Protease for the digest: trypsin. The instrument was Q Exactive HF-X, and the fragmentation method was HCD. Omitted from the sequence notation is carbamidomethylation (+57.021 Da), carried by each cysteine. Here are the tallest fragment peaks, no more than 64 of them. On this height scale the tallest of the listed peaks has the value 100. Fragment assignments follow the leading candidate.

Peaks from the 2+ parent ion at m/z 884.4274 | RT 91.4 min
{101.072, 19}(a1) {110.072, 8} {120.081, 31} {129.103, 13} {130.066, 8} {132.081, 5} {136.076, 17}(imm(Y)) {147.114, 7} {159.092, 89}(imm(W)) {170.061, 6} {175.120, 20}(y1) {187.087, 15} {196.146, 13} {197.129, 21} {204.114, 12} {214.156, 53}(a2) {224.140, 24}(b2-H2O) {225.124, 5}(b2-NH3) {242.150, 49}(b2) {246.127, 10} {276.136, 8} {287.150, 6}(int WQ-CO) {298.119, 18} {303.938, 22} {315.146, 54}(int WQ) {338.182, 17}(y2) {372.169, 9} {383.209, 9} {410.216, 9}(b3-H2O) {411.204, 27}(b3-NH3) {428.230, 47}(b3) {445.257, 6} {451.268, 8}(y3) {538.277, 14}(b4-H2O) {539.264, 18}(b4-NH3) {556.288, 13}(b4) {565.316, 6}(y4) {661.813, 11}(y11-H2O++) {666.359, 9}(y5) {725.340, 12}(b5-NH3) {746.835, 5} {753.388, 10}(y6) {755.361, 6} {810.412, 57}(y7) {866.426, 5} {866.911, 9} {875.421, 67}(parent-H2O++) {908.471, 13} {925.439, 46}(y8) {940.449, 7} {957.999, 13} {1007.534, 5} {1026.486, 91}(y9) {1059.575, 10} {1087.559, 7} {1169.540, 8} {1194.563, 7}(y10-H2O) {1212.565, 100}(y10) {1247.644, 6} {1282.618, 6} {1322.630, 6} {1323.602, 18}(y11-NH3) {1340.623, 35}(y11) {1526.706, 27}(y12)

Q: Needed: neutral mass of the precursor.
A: 1766.840 Da, found by subtracting 1.00728 from the m/z and multiplying the difference by 2.

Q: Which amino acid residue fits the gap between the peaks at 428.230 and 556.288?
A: With a residue mass of 128.059, glutamine (Q) matches the gap of 128.058.

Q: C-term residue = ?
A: That is arginine (R).

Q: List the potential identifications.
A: QLWQWTDGSTNLYR (0.99)

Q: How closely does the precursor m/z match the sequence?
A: The m/z should be 884.4261 in theory, so the error is +1.5 ppm.

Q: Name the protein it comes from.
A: Regenerating islet-derived protein 4 (Reg4, Q9D8G5), residues 102 to 115.

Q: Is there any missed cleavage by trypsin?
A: None.